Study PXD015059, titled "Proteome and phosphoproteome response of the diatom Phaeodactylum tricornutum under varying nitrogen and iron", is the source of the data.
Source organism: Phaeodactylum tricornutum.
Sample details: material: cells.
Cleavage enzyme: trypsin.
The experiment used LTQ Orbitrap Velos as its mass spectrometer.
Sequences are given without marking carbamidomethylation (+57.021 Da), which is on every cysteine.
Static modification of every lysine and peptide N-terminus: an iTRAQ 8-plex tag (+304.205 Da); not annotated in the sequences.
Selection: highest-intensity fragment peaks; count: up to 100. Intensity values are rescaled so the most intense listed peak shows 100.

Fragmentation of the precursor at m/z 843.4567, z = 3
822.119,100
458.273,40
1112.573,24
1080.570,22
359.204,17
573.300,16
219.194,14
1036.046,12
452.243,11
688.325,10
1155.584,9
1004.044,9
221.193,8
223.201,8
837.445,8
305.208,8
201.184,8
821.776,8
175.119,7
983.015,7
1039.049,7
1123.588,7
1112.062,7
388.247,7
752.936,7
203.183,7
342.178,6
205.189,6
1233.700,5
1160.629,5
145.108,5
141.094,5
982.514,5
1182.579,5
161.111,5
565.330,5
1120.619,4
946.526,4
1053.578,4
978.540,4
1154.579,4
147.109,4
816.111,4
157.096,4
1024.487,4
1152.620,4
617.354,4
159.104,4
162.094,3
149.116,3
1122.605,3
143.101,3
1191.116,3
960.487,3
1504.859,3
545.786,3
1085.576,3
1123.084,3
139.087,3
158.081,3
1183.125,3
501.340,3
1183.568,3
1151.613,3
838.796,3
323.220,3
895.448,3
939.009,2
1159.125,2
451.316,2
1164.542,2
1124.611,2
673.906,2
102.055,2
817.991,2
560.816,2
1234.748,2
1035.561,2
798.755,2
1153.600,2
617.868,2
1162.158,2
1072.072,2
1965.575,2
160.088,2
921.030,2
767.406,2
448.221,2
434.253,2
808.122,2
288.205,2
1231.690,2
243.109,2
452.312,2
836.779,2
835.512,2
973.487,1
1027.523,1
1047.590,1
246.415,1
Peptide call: M(ox)LSNEEGTIIKDDVPSR - 0.99
Theoretical neutral mass: 2527.3413 Da
Explained intensity: 51%
Backbone bonds with an ion: 13 of 16
Taxon: Phaeodactylum tricornutum
Precursor neutral mass: 2527.348 Da
Order taken from the database: N4-E5, G7-T8, P15-S16
Peak annotations:
102.06: E immonium
175.12: y1
342.18: y3-NH3
359.20: y3
452.24: b1
458.27: y4
560.82: y7 2+
565.33: b2
573.30: y5
617.35: y8 2+
673.91: y9 2+
688.33: y6
752.94: y11 2+
822.12: precursor-CH4SO 3+
837.45: precursor-H2O 3+
895.45: b5
921.03: b11 2+
939.01: y14 2+
960.49: b6-CH4SO
978.54: b12 2+
982.51: y15 2+
983.02: y15 2+ M+1
1024.49: b6
1027.52: b13-NH3 2+
1036.05: b13 2+
1039.05: y16 2+
1085.58: b14 2+
1120.62: y7
1164.54: b8-H2O
1182.58: b8
1233.70: y8
1504.86: y11